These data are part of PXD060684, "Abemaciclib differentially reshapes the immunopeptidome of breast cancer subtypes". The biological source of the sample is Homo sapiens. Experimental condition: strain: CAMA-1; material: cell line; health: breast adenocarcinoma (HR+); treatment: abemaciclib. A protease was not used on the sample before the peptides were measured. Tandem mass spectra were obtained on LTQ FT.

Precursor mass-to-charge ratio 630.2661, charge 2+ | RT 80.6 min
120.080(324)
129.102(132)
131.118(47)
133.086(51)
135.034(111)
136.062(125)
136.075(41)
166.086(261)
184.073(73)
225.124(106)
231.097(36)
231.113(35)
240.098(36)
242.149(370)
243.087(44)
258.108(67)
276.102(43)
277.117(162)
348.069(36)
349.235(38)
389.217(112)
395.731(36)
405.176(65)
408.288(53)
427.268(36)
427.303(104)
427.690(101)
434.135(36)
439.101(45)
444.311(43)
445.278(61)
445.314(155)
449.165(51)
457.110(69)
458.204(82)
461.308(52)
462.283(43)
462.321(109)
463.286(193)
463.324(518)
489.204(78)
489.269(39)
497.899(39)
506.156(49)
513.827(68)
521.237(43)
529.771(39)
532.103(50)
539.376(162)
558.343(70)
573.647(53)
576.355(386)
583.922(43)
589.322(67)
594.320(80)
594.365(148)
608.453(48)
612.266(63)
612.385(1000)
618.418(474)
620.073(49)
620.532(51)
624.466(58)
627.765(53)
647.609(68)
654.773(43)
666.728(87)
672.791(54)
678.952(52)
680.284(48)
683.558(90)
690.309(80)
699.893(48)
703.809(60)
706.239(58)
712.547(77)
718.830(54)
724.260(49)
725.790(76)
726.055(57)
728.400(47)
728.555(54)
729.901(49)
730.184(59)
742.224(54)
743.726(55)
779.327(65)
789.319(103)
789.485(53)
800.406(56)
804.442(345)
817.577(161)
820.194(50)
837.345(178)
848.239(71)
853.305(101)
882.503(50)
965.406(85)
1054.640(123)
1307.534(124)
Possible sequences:
1. IQFADDM[+15.9949]QEF [99%]
Modifications: oxidation on M7 | Precursor error: +0.0 ppm | Matched intensity: 18% | Cleavages seen: 6 of 9 | Protein match: S-adenosylhomocysteine hydrolase-like protein 1 (AHCYL1, O43865) | Residues: 42-51 | Protein's organism: Homo sapiens | Measured neutral mass: 1258.518 Da
Peak labels:
120.080  immonium F
166.086  y1
225.124  b2-NH3
242.149  b2
277.117  y2-H2O
389.217  b3
405.176  y3-H2O
690.309  b6
837.345  b7
853.305  y7-H2O
965.406  b8